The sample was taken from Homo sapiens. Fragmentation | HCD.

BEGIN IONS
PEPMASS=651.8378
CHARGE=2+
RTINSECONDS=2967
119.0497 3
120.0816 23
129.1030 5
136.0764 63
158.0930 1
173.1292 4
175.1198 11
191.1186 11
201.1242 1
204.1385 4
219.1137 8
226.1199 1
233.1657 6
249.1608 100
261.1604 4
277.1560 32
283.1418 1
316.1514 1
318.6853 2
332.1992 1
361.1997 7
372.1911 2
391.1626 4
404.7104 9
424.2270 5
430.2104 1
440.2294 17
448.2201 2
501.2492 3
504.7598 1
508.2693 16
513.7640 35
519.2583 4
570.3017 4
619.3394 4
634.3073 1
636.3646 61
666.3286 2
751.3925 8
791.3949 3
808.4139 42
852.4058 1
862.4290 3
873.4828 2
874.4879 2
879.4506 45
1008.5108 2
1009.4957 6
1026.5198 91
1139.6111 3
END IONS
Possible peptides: {"YIFAGDKFWR": "99%"}
Formula: C65H87N15O14
Theoretical neutral mass: 1301.6557 Da
Mass error: +4.1 ppm
Matched intensity: 94%
Bond coverage: 9 of 9
Source protein: 72 kDa type IV collagenase (MMP2, P08253)
Protein's organism: Homo sapiens
Stretches of unproven order: none
Peak assignments:
ion	m/z
immonium F	120.0816
immonium Y	136.0764
y1-NH3	158.0930
y1	175.1198
int(FA-CO)	191.1186
int(FA)	219.1137
int(IF-CO)	233.1657
a2	249.1608
int(IF)	261.1604
b2	277.1560
int(IFA)	332.1992
y2	361.1997
int(AGDK)	372.1911
int(FAGD)	391.1626
y6 2+	404.7104
b3	424.2270
y7 2+	440.2294
int(GDKF)	448.2201
y8-H2O 2+	504.7598
y3	508.2693
y8 2+	513.7640
y9 2+	570.3017
y4-NH3	619.3394
y4	636.3646
y5	751.3925
y6-NH3	791.3949
y6	808.4139
y7-NH3	862.4290
y7	879.4506
y8-H2O	1008.5108
y8-NH3	1009.4957
y8	1026.5198
y9	1139.6111